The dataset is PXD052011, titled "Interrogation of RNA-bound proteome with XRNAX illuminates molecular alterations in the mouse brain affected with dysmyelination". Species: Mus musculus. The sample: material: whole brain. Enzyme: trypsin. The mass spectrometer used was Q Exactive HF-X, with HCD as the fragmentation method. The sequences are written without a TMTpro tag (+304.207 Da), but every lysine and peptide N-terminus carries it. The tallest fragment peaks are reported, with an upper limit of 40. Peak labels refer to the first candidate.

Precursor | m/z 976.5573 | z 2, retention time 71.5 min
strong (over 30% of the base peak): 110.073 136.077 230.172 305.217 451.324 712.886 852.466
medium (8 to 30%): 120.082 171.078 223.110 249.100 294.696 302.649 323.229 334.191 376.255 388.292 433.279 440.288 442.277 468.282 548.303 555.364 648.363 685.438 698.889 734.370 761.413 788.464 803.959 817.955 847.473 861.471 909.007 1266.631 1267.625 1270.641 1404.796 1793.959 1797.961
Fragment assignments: y10 at 1404.796, b1 at 433.279, b2 at 548.303, b4 at 734.370, b6(2+) at 648.363, b7(2+) at 712.886, b8(2+) at 761.413, b9(2+) at 817.955, b10(2+) at 861.471, b10-H2O(2+) at 852.466, b11-H2O(2+) at 909.007, whole tag at 305.217
Putative peptide: QDGEKEEPLSIV, probability 99%
Modified residues: only the fixed ones; Formula: C73[13C]14H144N16[15N]4O29; Intensity explained: 35%; Bond coverage: 8 of 11; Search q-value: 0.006; Measured neutral mass: 1951.100 Da; Residues whose order the peaks leave open: G3-E4, K5-E6, I11-V12